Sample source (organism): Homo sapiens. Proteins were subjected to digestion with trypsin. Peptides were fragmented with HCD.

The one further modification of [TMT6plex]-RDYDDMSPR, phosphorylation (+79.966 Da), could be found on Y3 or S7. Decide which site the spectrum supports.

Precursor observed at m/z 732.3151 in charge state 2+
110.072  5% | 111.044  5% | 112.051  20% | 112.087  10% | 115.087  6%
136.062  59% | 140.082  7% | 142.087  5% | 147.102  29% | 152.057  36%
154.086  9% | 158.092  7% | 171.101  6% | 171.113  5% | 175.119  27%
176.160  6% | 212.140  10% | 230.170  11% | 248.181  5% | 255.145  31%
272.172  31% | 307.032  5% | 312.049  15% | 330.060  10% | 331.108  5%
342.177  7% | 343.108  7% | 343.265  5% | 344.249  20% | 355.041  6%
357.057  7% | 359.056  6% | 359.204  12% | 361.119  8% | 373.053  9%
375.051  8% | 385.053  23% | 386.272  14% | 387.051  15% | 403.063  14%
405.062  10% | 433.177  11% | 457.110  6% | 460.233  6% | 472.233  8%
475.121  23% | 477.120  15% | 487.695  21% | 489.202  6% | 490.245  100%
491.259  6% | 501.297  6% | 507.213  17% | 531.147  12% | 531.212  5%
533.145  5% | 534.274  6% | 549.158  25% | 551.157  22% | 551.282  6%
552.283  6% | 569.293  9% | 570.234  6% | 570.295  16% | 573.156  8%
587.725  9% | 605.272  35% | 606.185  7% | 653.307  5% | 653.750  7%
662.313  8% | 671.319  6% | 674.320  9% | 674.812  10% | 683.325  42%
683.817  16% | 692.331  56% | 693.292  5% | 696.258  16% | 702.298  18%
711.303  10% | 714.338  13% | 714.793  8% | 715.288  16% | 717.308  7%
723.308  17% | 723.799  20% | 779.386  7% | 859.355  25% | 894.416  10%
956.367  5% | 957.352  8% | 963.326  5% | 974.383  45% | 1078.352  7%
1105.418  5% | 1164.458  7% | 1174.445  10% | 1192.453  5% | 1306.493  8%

Y3 bears the modification, and the peptide is [TMT6plex]-RDY[Phospho]DDMSPR. For y4 at 490.245, y5 at 605.272 and b5 at 974.383, Y3 gives a match and placement on S7 gives none.

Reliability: 0.99
Ion assignments:
y1	175.119
y2	272.172
y3	359.204
y4	490.245
y5	605.272
y7	963.326
y8	1078.352
b1	386.272
b2	501.297
b4	859.355
b5	974.383
b5 2+	487.695
b6	1105.418
b7	1192.453
y1-NH3	158.092
y2-NH3	255.145
y3-NH3	342.177
y4-H2O	472.233
b5-H2O	956.367
b5-NH3	957.352
b7-H2O	1174.445
b7-H2O 2+	587.725
a7	1164.458
prec-H3PO4 2+	683.325
prec-H2O 2+	723.308
prec-NH3 2+	723.799
immonium R-NH3	112.087
tag ion	230.170